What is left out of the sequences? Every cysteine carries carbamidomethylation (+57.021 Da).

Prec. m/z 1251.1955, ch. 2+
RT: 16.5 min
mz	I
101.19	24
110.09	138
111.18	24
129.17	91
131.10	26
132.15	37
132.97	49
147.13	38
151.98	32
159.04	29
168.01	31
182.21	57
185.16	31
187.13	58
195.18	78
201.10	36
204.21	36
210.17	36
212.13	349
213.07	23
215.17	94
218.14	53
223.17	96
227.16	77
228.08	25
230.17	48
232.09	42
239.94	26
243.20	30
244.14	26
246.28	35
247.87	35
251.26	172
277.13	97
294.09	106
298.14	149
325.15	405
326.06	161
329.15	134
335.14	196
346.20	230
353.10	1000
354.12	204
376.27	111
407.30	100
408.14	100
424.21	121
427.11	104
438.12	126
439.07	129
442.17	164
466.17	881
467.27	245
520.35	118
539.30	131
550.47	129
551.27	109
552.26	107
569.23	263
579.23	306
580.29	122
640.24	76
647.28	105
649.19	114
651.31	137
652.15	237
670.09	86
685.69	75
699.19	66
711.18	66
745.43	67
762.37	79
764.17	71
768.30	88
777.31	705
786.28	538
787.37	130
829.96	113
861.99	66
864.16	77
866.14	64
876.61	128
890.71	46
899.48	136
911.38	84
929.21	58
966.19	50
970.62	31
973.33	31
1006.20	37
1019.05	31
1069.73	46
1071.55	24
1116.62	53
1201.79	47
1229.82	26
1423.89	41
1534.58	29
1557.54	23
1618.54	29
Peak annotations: {"353.10": "b3", "466.17": "b4", "786.28": "y7", "325.15": "a3", "579.23": "b5", "467.27": "b4 isotope", "346.20": "y3", "354.12": "b3 isotope", "335.14": "b3-H2O", "442.17": "y4-NH3", "110.09": "imm. H", "899.48": "y8", "329.15": "y3-NH3", "787.37": "y7 isotope", "438.12": "a4", "580.29": "b5 isotope", "768.30": "y7-H2O", "218.14": "y2", "147.13": "y1", "201.10": "y2-NH3"}
Candidates:
- SQHIIPLEEVTLELLPETLQAK, probability 90%
Precursor mass error: -1.0 ppm | Backbone bonds with an ion: 8 of 21 | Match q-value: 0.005 | Precursor neutral mass: 2500.376 Da | Residues whose order the peaks leave open: S1-H3, P6-L14, P16-L19

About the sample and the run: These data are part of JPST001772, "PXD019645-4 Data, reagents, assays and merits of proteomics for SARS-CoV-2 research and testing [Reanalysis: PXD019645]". Proteins were proteolysed with trypsin. The mass spectrometer used for acquisition was Orbitrap Fusion Lumos. Fragment masses are of low resolution, good to about 0.5 m/z.